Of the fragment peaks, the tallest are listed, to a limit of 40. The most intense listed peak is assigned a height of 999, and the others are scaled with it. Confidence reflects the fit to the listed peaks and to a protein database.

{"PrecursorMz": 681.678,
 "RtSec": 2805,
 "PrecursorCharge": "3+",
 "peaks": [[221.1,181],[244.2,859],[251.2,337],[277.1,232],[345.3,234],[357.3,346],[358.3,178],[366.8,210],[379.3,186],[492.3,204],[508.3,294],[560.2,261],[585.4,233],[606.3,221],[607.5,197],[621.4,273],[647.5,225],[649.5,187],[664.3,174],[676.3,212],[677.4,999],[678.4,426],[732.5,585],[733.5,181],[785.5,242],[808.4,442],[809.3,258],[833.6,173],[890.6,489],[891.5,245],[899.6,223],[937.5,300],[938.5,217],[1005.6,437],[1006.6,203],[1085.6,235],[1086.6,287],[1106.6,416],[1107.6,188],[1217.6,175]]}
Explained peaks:
mz,ion
244.2,y2
357.3,y3
585.4,y5
732.5,y6
366.8,y6(2+)
833.6,y7
890.6,y8
1005.6,y9
1106.6,y10
251.2,b2
379.3,b3
492.3,b4
606.3,b5
677.4,b6
808.4,b7
937.5,b8
1217.6,y11-H2O
647.5,b12-H2O(2+)
785.5,b14-H2O(2+)
678.4,b6+i
733.5,y6+i
809.3,b7+i
891.5,y8+i
938.5,b8+i
1006.6,y9+i
1107.6,y10+i
Potential peptides:
  LHQLNAMETDGTFEVLPK - high
Chemical formula: C90H143N23O29S
Theoretical neutral mass: 2042.0143 Da
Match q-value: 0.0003
Protein match: Small ribosomal subunit protein uS2 (rpsB, B8I6D2)
Protein positions: 114-131
Taxon: Ruminiclostridium cellulolyticum
Order taken from the database: L1-H2, E14-V15, P17-K18

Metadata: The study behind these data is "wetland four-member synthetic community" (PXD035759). Sample conditions: organism: Ruminiclostridium cellulolyticum + Desulfovibrio vulgaris + Methanospirillum hungatei + Methanosaeta concilii; strain: H10 + Hildenborough + JF-1 + GP6; material: cells (quad-culture cell pellet); medium: modified VM medium with 10 g/L cellulose. Enzymatic digestion was performed using trypsin. Spectra from LTQ Orbitrap Elite, fragmentation method HCD. MS2 resolution: low (0.5 m/z tolerance).